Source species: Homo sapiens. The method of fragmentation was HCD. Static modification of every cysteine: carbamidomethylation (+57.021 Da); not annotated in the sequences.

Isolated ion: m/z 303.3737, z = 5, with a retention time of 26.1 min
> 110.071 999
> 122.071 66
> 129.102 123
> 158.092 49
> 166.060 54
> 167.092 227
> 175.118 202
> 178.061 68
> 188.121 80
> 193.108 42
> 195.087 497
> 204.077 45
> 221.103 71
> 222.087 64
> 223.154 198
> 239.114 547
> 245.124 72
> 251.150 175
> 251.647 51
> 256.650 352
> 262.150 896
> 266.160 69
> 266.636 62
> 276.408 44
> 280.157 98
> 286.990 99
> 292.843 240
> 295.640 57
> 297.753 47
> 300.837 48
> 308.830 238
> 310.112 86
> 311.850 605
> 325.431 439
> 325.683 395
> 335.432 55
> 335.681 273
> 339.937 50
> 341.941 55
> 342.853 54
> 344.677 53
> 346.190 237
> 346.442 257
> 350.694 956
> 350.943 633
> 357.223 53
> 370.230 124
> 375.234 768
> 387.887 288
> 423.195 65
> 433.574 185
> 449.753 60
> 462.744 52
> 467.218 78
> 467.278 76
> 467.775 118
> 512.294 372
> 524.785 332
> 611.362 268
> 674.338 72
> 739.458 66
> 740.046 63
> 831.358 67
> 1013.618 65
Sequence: ITHLDGHKVHISR, 99%
Chemical formula: C66H109N23O18
Precursor error: +0.0 ppm
Bonds covered: 11 of 12
Source protein: DnaJ homolog subfamily B member 11 (DNAJB11, Q9UBS4)
Measured neutral mass: 1511.832 Da
Residues whose order the peaks leave open: I1-T2
Annotation:
- 175.118: y(1)
- 262.150: y(2)
- 375.234: y(3)
- 188.121: y(3)^2
- 512.294: y(4)
- 256.650: y(4)^2
- 611.362: y(5)
- 739.458: y(6)
- 370.230: y(6)^2
- 292.843: y(7)^3
- 311.850: y(8)^3
- 524.785: y(9)^2
- 387.887: y(10)^3
- 433.574: y(11)^3
- 158.092: y(1)-17
- 245.124: y(2)-17
- 357.223: y(3)-18
- 167.092: GH-28 internal
- 195.087: GH internal
- 221.103: TH-18 internal
- 223.154: HL-28 internal
- 239.114: TH internal
- 251.150: HL internal
- 266.160: HK internal
- 310.112: DGH internal
- 423.195: HLDG internal
- 110.071: immonium H